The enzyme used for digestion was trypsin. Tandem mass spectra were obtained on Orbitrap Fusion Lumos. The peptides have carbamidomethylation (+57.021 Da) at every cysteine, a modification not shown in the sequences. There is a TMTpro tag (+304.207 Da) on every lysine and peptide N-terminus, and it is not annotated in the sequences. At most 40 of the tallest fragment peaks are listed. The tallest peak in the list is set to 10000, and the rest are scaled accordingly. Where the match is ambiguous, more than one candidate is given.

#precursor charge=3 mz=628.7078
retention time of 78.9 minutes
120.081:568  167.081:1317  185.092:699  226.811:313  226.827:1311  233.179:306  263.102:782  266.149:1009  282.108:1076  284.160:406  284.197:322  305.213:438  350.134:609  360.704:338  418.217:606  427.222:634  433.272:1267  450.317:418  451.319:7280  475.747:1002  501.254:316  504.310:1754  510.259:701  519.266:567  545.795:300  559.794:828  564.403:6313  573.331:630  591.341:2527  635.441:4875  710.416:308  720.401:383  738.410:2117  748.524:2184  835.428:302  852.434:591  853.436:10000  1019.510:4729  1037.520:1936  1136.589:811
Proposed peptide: QASFDPSVLAIK (0.99)
Molecular formula: C74[13C]14H144N16[15N]4O24 | Monoisotopic mass: 1883.1013 Da | Error: +0.1 ppm | Bond coverage: 10 of 11 | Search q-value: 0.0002 | Order taken from the database: P6-S7
Peak identities: y1 at 451.32, y2 at 564.40, y3 at 635.44, y4 at 748.52, b1 at 433.27, b2 at 504.31, b3 at 591.34, b4 at 738.41, b5 at 853.44, b7 at 1037.52, b8 at 1136.59, b3-18 at 573.33, b4-18 at 720.40, b5-18 at 835.43, b7-18 at 1019.51, a4 at 710.42, internal PS-18 at 167.08, internal PS at 185.09, internal FD at 263.10, internal PSV-18 at 266.15, internal PSV at 284.16, internal VLA at 284.20, internal SFD at 350.13, imm(F) at 120.08, tag ion at 305.21